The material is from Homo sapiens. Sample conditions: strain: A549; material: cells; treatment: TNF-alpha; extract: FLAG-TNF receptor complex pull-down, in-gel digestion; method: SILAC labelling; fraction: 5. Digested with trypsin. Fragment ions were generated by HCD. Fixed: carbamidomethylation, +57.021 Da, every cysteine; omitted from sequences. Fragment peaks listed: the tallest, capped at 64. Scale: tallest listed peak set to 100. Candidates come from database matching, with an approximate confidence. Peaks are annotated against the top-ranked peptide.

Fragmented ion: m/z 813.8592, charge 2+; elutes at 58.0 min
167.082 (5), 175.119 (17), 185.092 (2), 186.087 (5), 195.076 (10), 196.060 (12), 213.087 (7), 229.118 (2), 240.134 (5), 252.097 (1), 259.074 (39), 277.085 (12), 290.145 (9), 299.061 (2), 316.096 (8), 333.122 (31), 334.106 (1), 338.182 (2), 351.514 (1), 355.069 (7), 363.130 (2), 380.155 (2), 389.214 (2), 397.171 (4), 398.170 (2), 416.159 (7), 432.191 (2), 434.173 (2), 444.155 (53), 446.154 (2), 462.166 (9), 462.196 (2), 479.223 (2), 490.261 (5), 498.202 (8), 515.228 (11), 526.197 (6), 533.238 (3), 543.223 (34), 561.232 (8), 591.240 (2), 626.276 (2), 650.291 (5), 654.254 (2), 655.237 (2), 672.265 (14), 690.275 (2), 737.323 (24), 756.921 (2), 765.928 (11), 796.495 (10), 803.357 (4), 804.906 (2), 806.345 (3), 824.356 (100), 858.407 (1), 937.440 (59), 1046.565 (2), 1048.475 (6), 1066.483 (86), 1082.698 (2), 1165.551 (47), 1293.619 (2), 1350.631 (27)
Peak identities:
175.119	y1 +R
290.145	y2 +D
389.214	y3 +V
490.261	y4 +T
650.291	y5 +C
737.323	y6 +S
824.356	y7 +S
937.440	y8 +I
1066.483	y9 +E
1165.551	y10 +V
1293.619	y11 +Q
1350.631	y12 +G
277.085	b2 +EM[+15.9949]
334.106	b3 +G
462.166	b4 +Q
561.232	b5 +V
690.275	b6 +E
803.357	b7 +I
806.345	y7-H2O
1048.475	y9-H2O
213.087	b2-CH4SO
259.074	b2-H2O
316.096	b3-H2O
398.170	b4-CH4SO
444.155	b4-H2O
543.223	b5-H2O
626.276	b6-CH4SO
672.265	b6-H2O
434.173	a4
533.238	a5
186.087	int(GQ)
229.118	int(VE)
333.122	int(M[+15.9949]GQ)
432.191	int(M[+15.9949]GQV)
Leading candidate: EM[+15.9949]GQVEISSCTVDR (prob. 99%)
Calculated mass: 1625.7025 Da | Share of listed intensity explained: 83% | Bond coverage: 12 of 13 | Species: Homo sapiens | Observed mass: 1625.704 Da | Order not shown by the fragments: E1-M2